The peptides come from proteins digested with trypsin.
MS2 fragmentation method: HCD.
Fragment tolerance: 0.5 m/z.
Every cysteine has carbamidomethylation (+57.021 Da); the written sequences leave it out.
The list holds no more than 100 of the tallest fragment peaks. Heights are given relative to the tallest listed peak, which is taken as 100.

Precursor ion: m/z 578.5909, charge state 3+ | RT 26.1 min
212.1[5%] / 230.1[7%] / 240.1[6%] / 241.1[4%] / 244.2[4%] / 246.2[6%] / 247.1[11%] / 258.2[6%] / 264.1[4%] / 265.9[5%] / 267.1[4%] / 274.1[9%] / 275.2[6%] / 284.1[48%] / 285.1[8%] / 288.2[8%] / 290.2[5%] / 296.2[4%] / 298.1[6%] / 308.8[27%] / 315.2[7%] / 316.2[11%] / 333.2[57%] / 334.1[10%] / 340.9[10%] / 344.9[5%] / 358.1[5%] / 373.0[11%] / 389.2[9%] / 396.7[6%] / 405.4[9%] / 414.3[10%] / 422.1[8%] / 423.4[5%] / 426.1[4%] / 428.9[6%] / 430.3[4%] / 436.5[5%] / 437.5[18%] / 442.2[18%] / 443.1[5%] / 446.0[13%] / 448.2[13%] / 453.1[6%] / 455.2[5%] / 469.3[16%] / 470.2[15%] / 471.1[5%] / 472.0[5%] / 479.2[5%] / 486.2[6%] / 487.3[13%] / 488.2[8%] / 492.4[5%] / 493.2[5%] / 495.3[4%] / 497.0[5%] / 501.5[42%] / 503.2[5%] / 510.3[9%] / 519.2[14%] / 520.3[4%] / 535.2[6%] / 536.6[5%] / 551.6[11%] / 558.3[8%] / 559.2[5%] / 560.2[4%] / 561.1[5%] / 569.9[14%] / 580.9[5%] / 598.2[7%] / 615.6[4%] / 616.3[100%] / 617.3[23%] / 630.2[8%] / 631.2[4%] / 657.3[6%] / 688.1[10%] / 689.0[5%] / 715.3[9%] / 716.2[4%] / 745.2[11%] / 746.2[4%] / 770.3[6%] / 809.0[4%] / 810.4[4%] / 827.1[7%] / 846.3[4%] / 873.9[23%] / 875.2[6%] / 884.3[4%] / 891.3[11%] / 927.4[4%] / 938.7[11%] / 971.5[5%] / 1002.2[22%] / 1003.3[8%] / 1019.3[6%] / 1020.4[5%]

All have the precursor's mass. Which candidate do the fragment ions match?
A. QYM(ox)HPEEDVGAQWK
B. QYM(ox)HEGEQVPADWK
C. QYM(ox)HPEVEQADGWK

Option: B; peptide: QYM(ox)HEGEQVPADWK.

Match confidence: secure, 99%
Interpreted peaks: y2 at 333.2 | y3 at 448.2 | y4 at 519.2 | y5 at 616.3 | y5++ at 308.8 | y6 at 715.3 | b7 at 891.3 | b8 at 1019.3 | b8++ at 510.3 | y2-H2O at 315.2 | y2-NH3 at 316.2 | b2-H2O at 274.1 | b5-NH3 at 688.1 | b6-NH3 at 745.2 | a2 at 264.1 | y4 M+1 at 520.3 | y5 M+1 at 617.3 | b5-NH3 M+1 at 689.0 | y6 M+1 at 716.2 | b6-NH3 M+1 at 746.2 | b8 M+1 at 1020.4